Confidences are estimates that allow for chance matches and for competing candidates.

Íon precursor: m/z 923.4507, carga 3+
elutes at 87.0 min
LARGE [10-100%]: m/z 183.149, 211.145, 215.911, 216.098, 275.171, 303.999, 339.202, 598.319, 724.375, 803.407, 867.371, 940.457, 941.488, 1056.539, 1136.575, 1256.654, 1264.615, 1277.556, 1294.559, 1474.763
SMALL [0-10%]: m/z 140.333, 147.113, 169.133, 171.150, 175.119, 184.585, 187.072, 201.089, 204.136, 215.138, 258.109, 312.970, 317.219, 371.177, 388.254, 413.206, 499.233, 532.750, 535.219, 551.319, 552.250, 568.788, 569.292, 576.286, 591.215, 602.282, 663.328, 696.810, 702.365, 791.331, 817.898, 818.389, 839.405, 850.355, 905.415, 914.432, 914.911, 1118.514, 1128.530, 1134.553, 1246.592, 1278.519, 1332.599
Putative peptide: QAGSHAPM[Oxidation]APVAC[Carbamidomethyl]PLQPVTDPFAFSR
Assignment confidence: 0.90
Modifications: oxidation on M8 and carbamidomethylation on C13
Chemical formula: C122H186N34O36S2
Mass error: +3.3 ppm
Explained intensity: 45%
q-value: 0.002
Protein's organism: Bos taurus
Order taken from the database: Q1-A6, P7-A9, P10-A12, P14-L15, P17-V18, P21-S25
Fragment ions: [(1136.58, "y10"), (724.38, "y6"), (339.20, "int PLQ"), (216.10, "int AGS"), (1264.62, "y11"), (1294.56, "b13"), (940.46, "y8"), (1474.76, "y13"), (1277.56, "b13-NH3"), (867.37, "b9"), (1134.55, "b12"), (850.36, "b9-NH3"), (499.23, "int C[Carbamidomethyl]PLQ"), (569.29, "y10^2 isotope"), (568.79, "y10^2"), (552.25, "b6"), (175.12, "y1"), (535.22, "b6-NH3"), (817.90, "y14^2"), (839.41, "y7")]

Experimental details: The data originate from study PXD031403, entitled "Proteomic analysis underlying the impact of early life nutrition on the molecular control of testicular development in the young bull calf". Organism: Bos taurus. Recorded for this sample: material: testes parenchyma. The protease here was trypsin. MS instrument: Q Exactive | fragmentation: HCD.